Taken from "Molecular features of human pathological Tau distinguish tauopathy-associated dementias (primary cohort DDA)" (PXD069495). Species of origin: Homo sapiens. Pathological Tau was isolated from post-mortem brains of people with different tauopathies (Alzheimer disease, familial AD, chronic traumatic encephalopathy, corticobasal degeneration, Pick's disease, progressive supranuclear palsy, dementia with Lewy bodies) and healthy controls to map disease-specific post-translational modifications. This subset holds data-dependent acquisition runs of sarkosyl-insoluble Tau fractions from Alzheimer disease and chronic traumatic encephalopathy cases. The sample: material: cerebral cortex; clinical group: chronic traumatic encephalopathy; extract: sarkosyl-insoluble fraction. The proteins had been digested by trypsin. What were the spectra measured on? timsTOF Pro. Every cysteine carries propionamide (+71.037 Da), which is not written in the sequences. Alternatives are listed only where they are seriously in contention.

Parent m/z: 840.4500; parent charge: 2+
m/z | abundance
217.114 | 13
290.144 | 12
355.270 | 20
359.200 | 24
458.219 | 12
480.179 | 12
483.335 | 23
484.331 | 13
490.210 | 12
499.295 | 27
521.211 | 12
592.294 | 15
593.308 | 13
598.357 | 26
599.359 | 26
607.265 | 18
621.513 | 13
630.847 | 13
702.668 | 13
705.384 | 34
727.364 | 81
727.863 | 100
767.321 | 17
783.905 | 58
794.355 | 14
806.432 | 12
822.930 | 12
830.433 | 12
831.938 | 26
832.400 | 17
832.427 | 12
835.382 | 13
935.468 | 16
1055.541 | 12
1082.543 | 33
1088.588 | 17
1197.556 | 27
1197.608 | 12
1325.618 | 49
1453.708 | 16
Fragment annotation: 355.270 b3, 483.335 b4, 592.294 y5, 598.357 b5, 705.384 y6, 727.364 y12^2, 727.863 y12^2 isotope, 783.905 y13^2, 806.432 y7, 831.938 prec-NH3^2, 935.468 y8, 1082.543 y9, 1088.588 b9, 1197.556 y10, 1325.618 y11, 1453.708 y12
Proposed sequence: ILKQDFETLSQETK - 99%
PTMs: none; Calculated mass: 1678.8778 Da; Precursor error: +4.6 ppm; Share of listed intensity explained: 61%; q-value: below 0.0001; Source protein: Early endosome antigen 1 (EEA1, Q15075); Location: 811-824; Protein's organism: Homo sapiens